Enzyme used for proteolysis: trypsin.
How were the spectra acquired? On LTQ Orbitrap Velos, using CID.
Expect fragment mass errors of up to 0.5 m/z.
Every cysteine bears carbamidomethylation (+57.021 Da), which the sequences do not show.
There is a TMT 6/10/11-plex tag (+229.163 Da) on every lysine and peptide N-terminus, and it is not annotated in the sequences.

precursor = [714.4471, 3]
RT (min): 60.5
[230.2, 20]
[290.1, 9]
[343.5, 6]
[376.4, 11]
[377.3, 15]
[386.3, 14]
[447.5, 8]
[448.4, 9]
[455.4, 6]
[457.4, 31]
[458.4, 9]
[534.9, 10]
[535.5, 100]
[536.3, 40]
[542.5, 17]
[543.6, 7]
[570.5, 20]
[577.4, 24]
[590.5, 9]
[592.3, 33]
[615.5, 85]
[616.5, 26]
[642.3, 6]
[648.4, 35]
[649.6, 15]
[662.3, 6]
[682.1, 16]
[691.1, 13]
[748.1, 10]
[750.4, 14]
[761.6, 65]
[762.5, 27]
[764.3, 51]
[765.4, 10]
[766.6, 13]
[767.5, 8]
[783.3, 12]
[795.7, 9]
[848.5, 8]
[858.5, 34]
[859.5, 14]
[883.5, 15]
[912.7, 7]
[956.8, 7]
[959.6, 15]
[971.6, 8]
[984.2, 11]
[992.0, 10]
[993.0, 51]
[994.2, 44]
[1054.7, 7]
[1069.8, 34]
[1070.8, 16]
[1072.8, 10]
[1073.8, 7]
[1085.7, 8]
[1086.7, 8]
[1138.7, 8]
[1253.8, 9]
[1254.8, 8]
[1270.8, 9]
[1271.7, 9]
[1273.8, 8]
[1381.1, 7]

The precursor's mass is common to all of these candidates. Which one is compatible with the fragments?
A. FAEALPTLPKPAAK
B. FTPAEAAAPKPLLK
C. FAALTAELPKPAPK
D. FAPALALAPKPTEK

Option A, FAEALPTLPKPAAK. How many b and y ions match? 20 for A, 7 for B, 4 for C and 6 for D.

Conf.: 99%
Fragment ions: 376.4: y1, 377.3: b1, 447.5: y2, 448.4: b2, 535.5: y6(2+), 577.4: b3, 592.3: y7(2+), 615.5: y4, 616.5: y4 iso1, 648.4: b4, 649.6: b4 iso1, 682.1: y9-H2O(2+), 691.1: y9(2+), 761.6: b5, 762.5: b5 iso1, 764.3: b10(2+), 783.3: y11(2+), 858.5: b6, 859.5: b6 iso1, 883.5: b13(2+) or y13(2+), 959.6: b7, 1054.7: b8-H2O, 1069.8: y6, 1070.8: y6 iso1, 1072.8: b8, 1073.8: b8 iso1, 1381.1: y9